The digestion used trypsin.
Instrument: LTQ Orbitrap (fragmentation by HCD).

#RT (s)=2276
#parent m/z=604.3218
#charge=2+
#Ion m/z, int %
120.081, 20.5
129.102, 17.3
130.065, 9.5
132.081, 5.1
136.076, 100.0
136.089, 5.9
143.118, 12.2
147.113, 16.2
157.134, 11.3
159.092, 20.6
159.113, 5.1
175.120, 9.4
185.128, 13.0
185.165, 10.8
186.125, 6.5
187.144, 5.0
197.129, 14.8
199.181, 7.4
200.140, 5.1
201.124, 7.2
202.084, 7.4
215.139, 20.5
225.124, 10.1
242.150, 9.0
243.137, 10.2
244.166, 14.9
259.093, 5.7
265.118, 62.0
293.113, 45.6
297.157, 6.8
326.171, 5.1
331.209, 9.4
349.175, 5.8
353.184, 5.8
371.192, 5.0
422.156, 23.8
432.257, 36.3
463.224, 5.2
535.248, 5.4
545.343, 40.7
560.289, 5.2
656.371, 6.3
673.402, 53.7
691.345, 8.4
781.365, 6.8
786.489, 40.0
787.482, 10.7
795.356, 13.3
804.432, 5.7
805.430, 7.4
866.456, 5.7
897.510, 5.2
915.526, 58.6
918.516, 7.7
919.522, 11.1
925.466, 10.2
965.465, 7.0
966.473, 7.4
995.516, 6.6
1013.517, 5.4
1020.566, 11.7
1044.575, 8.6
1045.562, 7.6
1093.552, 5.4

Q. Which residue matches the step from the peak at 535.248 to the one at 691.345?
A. The gap is 156.097, which matches arginine (R), residue mass 156.101.

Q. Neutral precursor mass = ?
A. 1206.629 Da, i.e. (m/z − 1.00728) × 2.

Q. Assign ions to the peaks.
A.
* 147.113 = y1
* 673.402 = y5
* 786.489 = y6
* 915.526 = y7
* 1044.575 = y8
* 293.113 = b2
* 422.156 = b3
* 535.248 = b4
* 691.345 = b5
* 129.102 = y1-18
* 656.371 = y5-17
* 897.510 = y7-18
* 265.118 = a2
* 215.139 = internal EL-28
* 225.124 = internal EL-18
* 242.150 = internal QL
* 243.137 = internal EL
* 259.093 = internal EE
* 353.184 = internal EQL-18
* 371.192 = internal EQL
* 136.076 = immonium Y

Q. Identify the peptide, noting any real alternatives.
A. YEELREQLK (prob. 0.98)

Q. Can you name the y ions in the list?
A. y1, y5, y6, y7 and y8.

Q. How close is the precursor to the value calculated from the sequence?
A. The calculated m/z equals 604.3195; accordingly, the error equals +3.8 ppm.